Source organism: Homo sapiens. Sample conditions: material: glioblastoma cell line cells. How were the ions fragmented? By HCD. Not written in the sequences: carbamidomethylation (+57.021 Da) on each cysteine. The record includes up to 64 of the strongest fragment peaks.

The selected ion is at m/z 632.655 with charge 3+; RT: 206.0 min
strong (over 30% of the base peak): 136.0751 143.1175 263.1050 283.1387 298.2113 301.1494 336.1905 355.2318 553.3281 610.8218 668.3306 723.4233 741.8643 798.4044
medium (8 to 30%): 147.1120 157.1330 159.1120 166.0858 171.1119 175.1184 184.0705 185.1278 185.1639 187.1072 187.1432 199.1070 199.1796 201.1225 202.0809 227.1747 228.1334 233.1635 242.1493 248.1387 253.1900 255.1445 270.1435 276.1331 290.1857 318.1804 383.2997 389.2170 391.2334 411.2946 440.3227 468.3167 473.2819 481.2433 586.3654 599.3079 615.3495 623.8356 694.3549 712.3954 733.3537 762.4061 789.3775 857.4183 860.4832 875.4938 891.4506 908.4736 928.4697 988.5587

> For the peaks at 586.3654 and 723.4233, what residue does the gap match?
Difference 137.0579, in line with histidine (H) (residue mass 137.0589).

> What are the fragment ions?
175.1184 → y1
184.0705 → b2-H2O
202.0809 → b2
283.1387 → b3-H2O
298.2113 → int(LAL)
301.1494 → b3
473.2819 → y4
586.3654 → y5
610.8218 → y10^2+
668.3306 → y11^2+
723.4233 → y6
733.3537 → y12-NH3^2+
741.8643 → y12^2+
798.4044 → y13^2+
860.4832 → y7
891.4506 → y15^2+

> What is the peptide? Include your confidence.
[Carbamyl]-ASVLFDTMQHHLALNR 99%

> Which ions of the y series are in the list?
y1, y4, y5, y6, y7, y10, y11, y12, y13 and y15.

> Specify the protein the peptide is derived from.
Microtubule-associated protein 1B (MAP1B, P46821), residues 1834 to 1849.